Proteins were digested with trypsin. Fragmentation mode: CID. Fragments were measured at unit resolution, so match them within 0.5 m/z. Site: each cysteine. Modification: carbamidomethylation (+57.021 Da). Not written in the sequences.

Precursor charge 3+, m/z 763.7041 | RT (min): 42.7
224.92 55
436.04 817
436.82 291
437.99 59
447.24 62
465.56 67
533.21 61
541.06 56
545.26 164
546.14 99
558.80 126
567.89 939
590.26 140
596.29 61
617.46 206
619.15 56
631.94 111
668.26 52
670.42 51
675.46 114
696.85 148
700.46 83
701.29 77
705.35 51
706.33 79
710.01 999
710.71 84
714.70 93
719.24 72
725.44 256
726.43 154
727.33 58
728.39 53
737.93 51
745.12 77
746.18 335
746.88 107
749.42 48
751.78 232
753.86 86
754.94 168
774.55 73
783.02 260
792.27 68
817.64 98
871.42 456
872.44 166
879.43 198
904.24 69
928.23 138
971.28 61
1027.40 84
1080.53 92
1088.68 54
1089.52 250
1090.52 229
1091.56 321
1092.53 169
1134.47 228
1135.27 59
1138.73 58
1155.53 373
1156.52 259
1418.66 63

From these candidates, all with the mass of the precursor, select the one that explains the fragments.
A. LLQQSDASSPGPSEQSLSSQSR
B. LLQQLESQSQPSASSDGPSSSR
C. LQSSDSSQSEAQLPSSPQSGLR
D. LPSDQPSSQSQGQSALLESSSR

Best fit: B
Series b and y, matched ions: 4 for A, 17 for B, 4 for C and 11 for D.

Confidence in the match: 99%
Peaks accounted for: 436.04 y4, 533.21 y5, 590.26 y6, 705.35 y7, 792.27 y8, 879.43 y9, 1134.47 y12, 567.89 y12++, 631.94 y13++, 675.46 y14++, 783.02 y16++, 1088.68 y21++, 596.29 b5, 725.44 b6, 1027.40 b9, 1155.53 b10, 670.42 b12++, 706.33 b13++, 749.42 b14++, 558.80 y12-H2O++, 696.85 b13-H2O++, 726.43 b6 13C, 1135.27 y12 13C, 1156.52 b10 13C